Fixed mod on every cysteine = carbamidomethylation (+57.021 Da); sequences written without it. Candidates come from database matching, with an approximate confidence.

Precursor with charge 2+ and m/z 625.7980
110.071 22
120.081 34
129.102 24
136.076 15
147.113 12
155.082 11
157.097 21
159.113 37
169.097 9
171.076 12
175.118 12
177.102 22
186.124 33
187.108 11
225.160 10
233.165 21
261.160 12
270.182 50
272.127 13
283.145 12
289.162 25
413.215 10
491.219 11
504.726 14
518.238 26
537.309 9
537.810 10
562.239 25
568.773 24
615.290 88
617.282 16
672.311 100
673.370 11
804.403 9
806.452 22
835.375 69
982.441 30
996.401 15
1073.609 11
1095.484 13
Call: SVEMMFLHEK
ID confidence: 99%
Elemental formula: C55H87N13O16S2
Precursor mass error: -1.7 ppm
Backbone bonds with an ion: 5 of 9
Source protein: Serpin family B member 2 (SERPINB2, F1N529)
Taxon: Bos taurus
Observed mass: 1249.581 Da
Order not fixed by the main ion series: S1-V2, E3-M4, F6-L7, H8-E9
Annotation:
* 110.07 = immonium H
* 120.08 = immonium F
* 129.10 = y1-H2O
* 147.11 = y1
* 159.11 = a2
* 169.10 = b2-H2O
* 187.11 = b2
* 413.22 = y3
* 617.28 = precursor-NH3(2+)
* 673.37 = y5
* 804.40 = y6

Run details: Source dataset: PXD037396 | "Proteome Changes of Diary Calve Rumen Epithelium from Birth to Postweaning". Organism of origin: Bos taurus. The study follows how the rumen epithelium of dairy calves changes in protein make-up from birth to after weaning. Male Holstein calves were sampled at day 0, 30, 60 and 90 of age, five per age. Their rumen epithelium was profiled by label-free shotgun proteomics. Conditions of this sample: strain: Holstein; material: rumen epithelium. The peptides come from proteins digested with trypsin. Fragmentation: HCD; instrument: Q Exactive HF.